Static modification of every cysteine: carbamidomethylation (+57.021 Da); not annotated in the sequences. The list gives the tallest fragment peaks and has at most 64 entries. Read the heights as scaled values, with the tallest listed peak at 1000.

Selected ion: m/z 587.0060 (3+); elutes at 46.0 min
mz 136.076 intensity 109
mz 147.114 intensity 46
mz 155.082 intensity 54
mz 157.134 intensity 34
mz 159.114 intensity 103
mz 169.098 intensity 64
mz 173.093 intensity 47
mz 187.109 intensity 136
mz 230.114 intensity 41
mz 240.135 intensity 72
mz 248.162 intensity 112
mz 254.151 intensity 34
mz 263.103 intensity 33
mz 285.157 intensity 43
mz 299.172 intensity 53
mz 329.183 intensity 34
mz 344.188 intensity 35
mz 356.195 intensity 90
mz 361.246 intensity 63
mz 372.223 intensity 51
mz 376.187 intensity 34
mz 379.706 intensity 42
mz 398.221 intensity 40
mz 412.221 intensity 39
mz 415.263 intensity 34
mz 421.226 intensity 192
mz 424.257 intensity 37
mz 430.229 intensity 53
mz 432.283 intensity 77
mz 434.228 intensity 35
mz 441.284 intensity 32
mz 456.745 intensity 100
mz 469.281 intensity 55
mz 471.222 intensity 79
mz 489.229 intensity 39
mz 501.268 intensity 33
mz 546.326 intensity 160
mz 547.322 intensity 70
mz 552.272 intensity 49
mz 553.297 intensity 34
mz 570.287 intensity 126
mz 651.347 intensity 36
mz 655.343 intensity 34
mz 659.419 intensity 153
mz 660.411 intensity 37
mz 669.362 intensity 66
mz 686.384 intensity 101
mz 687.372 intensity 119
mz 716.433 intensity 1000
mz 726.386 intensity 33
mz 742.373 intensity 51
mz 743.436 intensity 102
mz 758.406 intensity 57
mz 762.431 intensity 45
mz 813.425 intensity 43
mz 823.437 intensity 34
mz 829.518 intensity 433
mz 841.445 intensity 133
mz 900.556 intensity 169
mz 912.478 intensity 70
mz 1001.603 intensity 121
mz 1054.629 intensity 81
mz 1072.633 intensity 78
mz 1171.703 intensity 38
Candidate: VSATTGAVATALGLNALTK
Confidence in the match: 99%
Mods: none; Precursor mass error: +4.2 ppm; Explained intensity: 66%; Bonds covered: 12 of 18; Organism: Homo sapiens; Neutral mass: 1757.996 Da; Residues the ladder does not order: V1-S2, A3-A7, G13-L14
Ions assigned:
mz,ion
716.433,y7
829.518,y8
900.556,y9
546.326,y5
187.109,b2
841.445,b10-H2O
570.287,b7-H2O
1001.603,y10
687.372,b8
248.162,y2
159.114,a2
356.195,int. GLNA
1054.629,y11-H2O
1072.633,y11
432.283,y4
240.135,b3-H2O
912.478,b11-H2O
669.362,b8-H2O
169.098,b2-H2O
361.246,y3
758.406,b9
155.082,int. AT-H2O
299.172,int. LNA
173.093,int. AT
147.114,y1
285.157,int. GLN
230.114,int. TGA
1171.703,y12
329.183,int. TGAV
415.263,y8++

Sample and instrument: The sample analysed here came from Homo sapiens. The technique used to fragment the peptides was HCD.